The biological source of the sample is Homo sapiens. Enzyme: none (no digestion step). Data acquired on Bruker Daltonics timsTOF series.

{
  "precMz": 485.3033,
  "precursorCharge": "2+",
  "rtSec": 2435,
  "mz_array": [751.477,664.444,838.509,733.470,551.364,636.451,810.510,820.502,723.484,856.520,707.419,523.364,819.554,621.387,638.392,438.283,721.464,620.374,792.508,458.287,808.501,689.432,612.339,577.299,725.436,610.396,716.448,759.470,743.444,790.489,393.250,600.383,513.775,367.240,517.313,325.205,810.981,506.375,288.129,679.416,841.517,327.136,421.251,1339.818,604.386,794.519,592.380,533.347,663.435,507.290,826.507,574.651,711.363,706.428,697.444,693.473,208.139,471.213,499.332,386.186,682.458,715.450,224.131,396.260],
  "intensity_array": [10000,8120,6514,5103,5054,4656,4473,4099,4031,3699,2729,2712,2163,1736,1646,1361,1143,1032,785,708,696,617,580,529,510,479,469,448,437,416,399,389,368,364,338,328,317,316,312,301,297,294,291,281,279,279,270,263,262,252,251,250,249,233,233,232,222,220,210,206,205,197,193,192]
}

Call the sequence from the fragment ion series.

The uncharged mass of the precursor at m/z 485.3033 (2+) is 968.592 Da.

b ladder, read from the N-terminal end, beginning with a proton (1.007):
b? 367.240: +366.233 = a gap that this step does not resolve
b? 438.283: +71.043 = A
b? 551.364: +113.081 = L/I
b? 664.444: +113.080 = L/I
b? 751.477: +87.033 = S
b? 838.509: +87.032 = S
From the final b ion to the full peptide (MH+, water subtracted): 113.08 = L/I

Together the steps give {366.233}ALLSSL, with each open stretch written as its mass. L is written for L/I.

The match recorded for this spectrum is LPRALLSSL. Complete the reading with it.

366.233 = LPR (calculated 366.238)
Total: 968.602 Da calculated, 968.592 Da from the precursor.

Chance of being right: 99%
Marked peaks:
759.470,y7
856.520,y8
367.240,b3
438.283,b4
551.364,b5
664.444,b6
751.477,b7
838.509,b8
421.251,b4-NH3
533.347,b5-H2O
733.470,b7-H2O
820.502,b8-H2O
523.364,a5
636.451,a6
723.484,a7
810.510,a8
638.392,int(PRALLS)